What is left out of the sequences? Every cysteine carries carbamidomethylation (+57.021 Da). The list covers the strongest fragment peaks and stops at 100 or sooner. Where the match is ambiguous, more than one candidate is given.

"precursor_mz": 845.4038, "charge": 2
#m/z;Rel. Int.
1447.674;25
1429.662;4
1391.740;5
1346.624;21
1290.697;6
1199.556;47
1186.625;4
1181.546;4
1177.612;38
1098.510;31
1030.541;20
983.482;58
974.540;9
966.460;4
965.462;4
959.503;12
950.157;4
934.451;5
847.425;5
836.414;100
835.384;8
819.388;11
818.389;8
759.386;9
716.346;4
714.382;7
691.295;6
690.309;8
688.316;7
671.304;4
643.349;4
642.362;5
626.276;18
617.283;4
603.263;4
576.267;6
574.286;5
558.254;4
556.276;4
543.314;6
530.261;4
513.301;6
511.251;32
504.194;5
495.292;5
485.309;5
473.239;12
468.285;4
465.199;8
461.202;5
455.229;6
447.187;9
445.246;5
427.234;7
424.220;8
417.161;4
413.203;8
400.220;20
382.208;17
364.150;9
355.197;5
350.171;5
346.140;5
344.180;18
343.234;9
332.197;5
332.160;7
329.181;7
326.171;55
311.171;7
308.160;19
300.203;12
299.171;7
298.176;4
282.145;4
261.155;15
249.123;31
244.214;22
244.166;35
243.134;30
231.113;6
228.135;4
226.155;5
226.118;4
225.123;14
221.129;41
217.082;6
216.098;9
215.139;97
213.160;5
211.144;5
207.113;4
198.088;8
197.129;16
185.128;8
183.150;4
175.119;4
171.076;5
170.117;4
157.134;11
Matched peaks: 261.155 -> y(2); 424.220 -> y(3); 511.251 -> y(4); 626.276 -> y(5); 836.414 -> y(7); 983.482 -> y(8); 1098.510 -> y(9); 1199.556 -> y(10); 1346.624 -> y(11); 1447.674 -> y(12); 243.134 -> b(2); 344.180 -> b(3); 1429.662 -> b(12); 819.388 -> y(7)-NH3; 966.460 -> y(8)-NH3; 1181.546 -> y(10)-H2O; 225.123 -> b(2)-H2O; 326.171 -> b(3)-H2O; 473.239 -> b(4)-H2O; 574.286 -> b(5)-H2O; 215.139 -> a(2); 183.150 -> int PL-CO; 211.144 -> int PL; 217.082 -> int TD; 221.129 -> int TF-CO; 231.113 -> int TF-H2O; 249.123 -> int TF; 332.160 -> int TFT-H2O; 346.140 -> int FTD-H2O; 350.171 -> int TFT; 364.150 -> int FTD; 413.203 -> int PLDS; 461.202 -> int TDFP; 465.199 -> int TFTD; 576.267 -> int PLDSY; 690.309 -> int PLDSYN
Call: EITFTDFPLDSYNK
Estimated confidence: 99%
Modified residues: none | Monoisotopic mass: 1688.7934 Da | Error: -0.2 ppm | Intensity explained: 60% | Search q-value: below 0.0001 | From protein: Peptidase C1A papain C-terminal domain-containing protein (EHI_127030, C4LWX8) | Location: 399-412
Likely also present: ALNTLFALSSEAEVPK (2+), giving 185.128 -> b(2); 244.166 -> y(2); 299.171 -> b(3); 343.234 -> y(3); 400.220 -> b(4); 513.301 -> b(5); 543.314 -> y(5); 759.386 -> y(7); 959.503 -> y(9); 1030.541 -> y(10); 1177.612 -> y(11); 1290.697 -> y(12); 1391.740 -> y(13)

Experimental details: Source species: Entamoeba histolytica HM-1:IMSS. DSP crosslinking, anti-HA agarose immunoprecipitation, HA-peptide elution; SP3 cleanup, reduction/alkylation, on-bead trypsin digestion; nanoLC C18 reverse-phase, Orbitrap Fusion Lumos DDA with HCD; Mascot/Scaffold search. The sample: strain: HM-1:IMSS; material: trophozoites; genotype: empty vector (pEhEx-HA mock); treatment: DSP crosslinking; medium: BIS medium; extract: anti-HA co-immunoprecipitation eluate. Protein cleavage by trypsin. The experiment used Orbitrap Fusion Lumos as its mass spectrometer.